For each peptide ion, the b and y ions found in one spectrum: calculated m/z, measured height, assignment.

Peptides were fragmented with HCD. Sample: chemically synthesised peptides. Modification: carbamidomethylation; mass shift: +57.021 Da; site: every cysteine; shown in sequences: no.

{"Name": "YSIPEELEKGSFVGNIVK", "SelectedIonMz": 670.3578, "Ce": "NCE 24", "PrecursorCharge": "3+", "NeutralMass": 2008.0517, "mz_values": [147.113, 251.103, 364.187, 530.330, 710.396, 774.917, 823.443, 879.985, 920.520, 923.501], "intensity_values": [1.0, 11.0, 2.0, 2.0, 2.0, 2.0, 100.0, 11.0, 2.0, 8.0], "assignment": ["y1", "b2", "b3", "y5", "y13++", "y14++", "y15++", "y16++", "y9", "y17++"]}

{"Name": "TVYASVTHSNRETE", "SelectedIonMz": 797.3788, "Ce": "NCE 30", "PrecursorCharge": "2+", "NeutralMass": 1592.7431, "mz_values": [201.123, 364.187, 435.224, 436.696, 487.220, 522.256, 534.252, 536.755, 580.271, 608.807, 615.789, 648.295, 673.328, 697.321, 722.372, 723.852, 735.327, 746.855, 872.386, 973.433, 1072.502, 1159.534, 1230.571, 1393.634], "intensity_values": [41.2, 32.3, 11.8, 2.9, 8.8, 8.8, 5.9, 5.9, 17.7, 2.9, 26.5, 8.8, 8.8, 100.0, 2.9, 14.7, 35.3, 8.8, 44.1, 73.5, 20.6, 44.1, 26.5, 32.3], "assignment": ["b2", "b3", "b4", "y7++", "y8++", "b5", "y4", "y9++", "y10++", "b11++", "y11++", "y5", "b12++", "y12++", "b7", "b13++", "y6", "y13++", "y7", "y8", "y9", "y10", "y11", "y12"]}

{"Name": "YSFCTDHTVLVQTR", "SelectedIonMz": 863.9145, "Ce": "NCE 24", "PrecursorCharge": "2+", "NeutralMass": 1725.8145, "mz_values": [175.119, 251.103, 276.167, 404.225, 503.294, 558.202, 616.378, 665.333, 715.446, 738.867, 774.276, 782.383, 816.494, 911.335, 953.553, 1012.383, 1068.580, 1111.451, 1169.627, 1224.535, 1323.604, 1329.658, 1552.710], "intensity_values": [18.0, 7.0, 8.0, 58.0, 27.0, 9.0, 54.0, 53.0, 38.0, 100.0, 15.0, 36.0, 48.0, 25.0, 58.0, 20.0, 30.0, 21.0, 42.0, 23.0, 32.0, 21.0, 9.0], "assignment": ["y1", "b2", "y2", "y3", "y4", "b4", "y5", "y11++", "y6", "y12++", "b6", "y13++", "y7", "b7", "y8", "b8", "y9", "b9", "y10", "b10", "b11", "y11", "b13"]}

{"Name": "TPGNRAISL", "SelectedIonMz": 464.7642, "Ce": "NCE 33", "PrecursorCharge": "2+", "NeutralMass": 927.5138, "mz_values": [132.102, 199.108, 219.134, 256.129, 263.640, 299.159, 355.701, 414.240, 526.273, 559.356, 597.310, 673.399, 710.394, 730.421, 797.426, 827.473], "intensity_values": [24.0, 11.0, 48.0, 1.0, 1.0, 7.0, 4.0, 75.0, 5.0, 3.0, 15.0, 13.0, 18.0, 100.0, 9.0, 41.0], "assignment": ["y1", "b2", "y2", "b3", "b5++", "b6++", "b7++", "y8++", "b5", "y5", "b6", "y6", "b7", "y7", "b8", "y8"]}

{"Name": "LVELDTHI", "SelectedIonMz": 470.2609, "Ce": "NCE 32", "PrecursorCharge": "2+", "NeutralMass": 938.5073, "mz_values": [132.102, 213.160, 269.161, 299.663, 342.202, 370.208, 413.719, 485.235, 598.320, 727.362, 808.420, 826.430], "intensity_values": [3.0, 53.0, 89.0, 1.0, 7.0, 51.0, 5.0, 36.0, 36.0, 100.0, 3.0, 24.0], "assignment": ["y1", "b2", "y2", "y5++", "b3", "y3", "y7++", "y4", "y5", "y6", "b7", "y7"]}

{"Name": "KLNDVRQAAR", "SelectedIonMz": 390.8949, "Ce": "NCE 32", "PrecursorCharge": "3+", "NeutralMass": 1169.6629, "mz_values": [175.119, 246.156, 317.193, 350.714, 408.228, 445.252, 465.249, 471.256, 521.791], "intensity_values": [21.0, 2.0, 6.0, 100.0, 4.0, 13.0, 30.0, 4.0, 73.0], "assignment": ["y1", "y2", "y3", "y6++", "y7++", "y4", "y8++", "b4", "y9++"]}

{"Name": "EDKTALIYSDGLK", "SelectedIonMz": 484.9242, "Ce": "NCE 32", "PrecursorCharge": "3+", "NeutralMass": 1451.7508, "mz_values": [147.113, 260.197, 317.218, 341.674, 373.172, 432.245, 474.219, 519.277, 545.257, 658.341, 682.341, 771.425, 795.425], "intensity_values": [14.0, 6.0, 27.0, 7.0, 8.0, 16.0, 1.0, 56.0, 11.0, 30.0, 100.0, 6.0, 18.0], "assignment": ["y1", "y2", "y3", "y6++", "b3", "y4", "b4", "y5", "b5", "b6", "y6", "b7", "y7"]}

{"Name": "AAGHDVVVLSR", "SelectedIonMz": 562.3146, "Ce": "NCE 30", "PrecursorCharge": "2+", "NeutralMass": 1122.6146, "mz_values": [143.081, 175.119, 200.103, 262.151, 337.162, 375.235, 452.189, 462.767, 474.303, 491.277, 526.796, 551.257, 573.372, 650.326, 672.440, 749.394, 787.467, 862.478, 924.526, 981.548, 1052.585], "intensity_values": [8.0, 11.0, 3.0, 10.0, 31.0, 18.0, 33.0, 92.0, 28.0, 97.0, 46.0, 26.0, 58.0, 12.0, 49.0, 7.0, 100.0, 3.0, 5.0, 12.0, 1.0], "assignment": ["b2", "y1", "b3", "y2", "b4", "y3", "b5", "y8++", "y4", "y9++", "y10++", "b6", "y5", "b7", "y6", "b8", "y7", "b9", "y8", "y9", "y10"]}

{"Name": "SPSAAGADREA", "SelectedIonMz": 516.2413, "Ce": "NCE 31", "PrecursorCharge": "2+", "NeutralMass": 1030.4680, "mz_values": [185.092, 272.124, 343.161, 375.199, 414.198, 472.725, 490.226, 561.263, 618.284, 689.321, 760.358, 847.390], "intensity_values": [42.0, 11.0, 11.0, 13.0, 8.0, 34.0, 9.0, 11.0, 100.0, 100.0, 64.0, 99.0], "assignment": ["b2", "b3", "b4", "y3", "b5", "y10++", "y4", "y5", "y6", "y7", "y8", "y9"]}

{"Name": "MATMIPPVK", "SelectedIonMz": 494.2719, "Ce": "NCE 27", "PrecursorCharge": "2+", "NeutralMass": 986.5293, "mz_values": [147.113, 203.085, 304.133, 342.709, 343.234, 393.233, 435.173, 440.287, 548.257, 553.371, 684.411, 785.459, 856.496], "intensity_values": [7.0, 36.0, 17.0, 2.0, 6.0, 6.0, 6.0, 100.0, 3.0, 33.0, 24.0, 71.0, 28.0], "assignment": ["y1", "b2", "b3", "y6++", "y3", "y7++", "b4", "y4", "b5", "y5", "y6", "y7", "y8"]}